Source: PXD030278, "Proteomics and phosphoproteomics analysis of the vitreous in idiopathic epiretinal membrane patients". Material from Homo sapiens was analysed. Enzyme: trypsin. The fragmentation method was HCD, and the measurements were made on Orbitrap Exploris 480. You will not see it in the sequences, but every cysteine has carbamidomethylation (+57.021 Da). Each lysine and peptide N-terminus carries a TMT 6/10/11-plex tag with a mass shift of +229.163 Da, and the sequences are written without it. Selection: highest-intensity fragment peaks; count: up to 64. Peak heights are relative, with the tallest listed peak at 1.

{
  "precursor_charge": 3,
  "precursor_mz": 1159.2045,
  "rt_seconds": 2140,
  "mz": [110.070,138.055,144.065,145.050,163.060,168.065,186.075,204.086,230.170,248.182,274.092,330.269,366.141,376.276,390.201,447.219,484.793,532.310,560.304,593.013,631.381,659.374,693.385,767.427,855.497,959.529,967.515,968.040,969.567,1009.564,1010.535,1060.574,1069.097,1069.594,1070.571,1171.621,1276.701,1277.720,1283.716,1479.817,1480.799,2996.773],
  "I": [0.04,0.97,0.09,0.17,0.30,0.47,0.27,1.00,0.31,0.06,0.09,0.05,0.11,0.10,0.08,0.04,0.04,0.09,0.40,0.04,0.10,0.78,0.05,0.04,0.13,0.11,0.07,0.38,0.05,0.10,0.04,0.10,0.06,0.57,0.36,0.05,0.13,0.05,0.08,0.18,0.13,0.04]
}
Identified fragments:
y1	376.276
y4	767.427
y6	967.515
y9	1276.701
b1	390.201
b2	447.219
b3	560.304
b4	659.374
b6	855.497
a3	532.310
a4	631.381
HexNAc fragment	138.055
HexNAc fragment	144.065
HexNAc-2H2O	168.065
HexNAc-H2O	186.075
HexNAc	204.086
HexHexNAc	366.141
Y0++	968.040
Y1++	1069.594
intact tag	230.170
Interpretation: CGLVPVLAENYN(HexNAc2Hex7)K 90%
Modified residues: an N-glycan of composition HexNAc2Hex7 on N12
Monoisotopic mass: 3474.5986 Da
Precursor error: -2.0 ppm
Explained intensity: 74%
Observed mass: 3474.592 Da